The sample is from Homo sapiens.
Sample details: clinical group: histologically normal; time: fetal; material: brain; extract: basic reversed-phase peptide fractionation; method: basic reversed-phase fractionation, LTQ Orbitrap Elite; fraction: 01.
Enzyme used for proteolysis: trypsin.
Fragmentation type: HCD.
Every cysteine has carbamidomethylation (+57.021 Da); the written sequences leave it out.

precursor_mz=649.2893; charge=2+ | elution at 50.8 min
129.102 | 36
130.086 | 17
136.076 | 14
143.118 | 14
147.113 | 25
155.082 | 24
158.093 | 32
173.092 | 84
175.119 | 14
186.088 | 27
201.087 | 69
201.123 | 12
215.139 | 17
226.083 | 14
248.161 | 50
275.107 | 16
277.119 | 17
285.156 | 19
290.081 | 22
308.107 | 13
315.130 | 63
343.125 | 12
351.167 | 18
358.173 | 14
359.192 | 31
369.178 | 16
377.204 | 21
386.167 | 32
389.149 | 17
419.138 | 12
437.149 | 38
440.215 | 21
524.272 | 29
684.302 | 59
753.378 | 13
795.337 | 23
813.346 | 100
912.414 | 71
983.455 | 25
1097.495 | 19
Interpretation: AENAVECFQ[Deamidated]TK
P(correct): 99%
PTMs: deamidation on Q9; Bond coverage: 9 of 10; Protein: Alpha-fetoprotein (AFP, P02771); Measured neutral mass: 1296.564 Da; Order taken from the database: A1-E2
Fragment assignments: y1 = 147.113, y2 = 248.161, y3 = 377.204, y4 = 524.272, y5 = 684.302, y6 = 813.346, y7 = 912.414, y8 = 983.455, y9 = 1097.495, b2 = 201.087, b3 = 315.130, b4 = 386.167, y1-H2O = 129.102, y1-NH3 = 130.086, y3-H2O = 359.192, y6-H2O = 795.337, a2 = 173.092, a4 = 358.173, int. NA-CO = 158.093, int. NA = 186.088, int. FQ[Deamidated] = 277.119, int. NAV = 285.156, int. EC = 290.081, int. CF = 308.107, int. VEC = 389.149, int. ECF-H2O = 419.138, int. ECF = 437.149